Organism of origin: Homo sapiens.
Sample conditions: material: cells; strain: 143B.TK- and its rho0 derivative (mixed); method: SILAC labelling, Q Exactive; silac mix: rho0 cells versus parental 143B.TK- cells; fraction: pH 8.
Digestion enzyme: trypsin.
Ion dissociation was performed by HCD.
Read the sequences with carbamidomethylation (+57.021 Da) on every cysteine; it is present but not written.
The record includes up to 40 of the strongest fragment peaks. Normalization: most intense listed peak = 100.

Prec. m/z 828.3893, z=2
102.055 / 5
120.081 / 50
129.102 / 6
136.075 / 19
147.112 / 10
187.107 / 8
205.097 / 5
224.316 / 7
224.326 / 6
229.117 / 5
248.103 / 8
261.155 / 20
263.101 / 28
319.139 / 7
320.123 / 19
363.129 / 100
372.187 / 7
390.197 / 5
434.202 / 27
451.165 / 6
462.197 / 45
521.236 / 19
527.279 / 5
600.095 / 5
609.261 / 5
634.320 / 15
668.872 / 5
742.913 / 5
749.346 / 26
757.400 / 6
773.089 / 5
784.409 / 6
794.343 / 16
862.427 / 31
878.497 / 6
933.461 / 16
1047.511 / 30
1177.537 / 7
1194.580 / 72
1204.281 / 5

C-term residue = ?
It is lysine (K).

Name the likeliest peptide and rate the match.
[+43.0058]-GFDVFNALDLMENK
Conf.: firm

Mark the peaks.
147.11 (y1); 261.16 (y2); 390.20 (y3); 521.24 (y4); 634.32 (y5); 749.35 (y6); 862.43 (y7); 933.46 (y8); 1047.51 (y9); 1194.58 (y10); 248.10 (b2); 363.13 (b3); 462.20 (b4); 609.26 (b5); 794.34 (b7); 129.10 (y1-H2O); 372.19 (y3-H2O); 434.20 (a4); 229.12 (LD internal); 263.10 (FD internal); 102.06 (immonium E); 120.08 (immonium F)

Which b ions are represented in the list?
b2, b3, b4, b5 and b7.

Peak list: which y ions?
y1, y2, y3, y4, y5, y6, y7, y8, y9 and y10.

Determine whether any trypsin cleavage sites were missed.
No missed sites.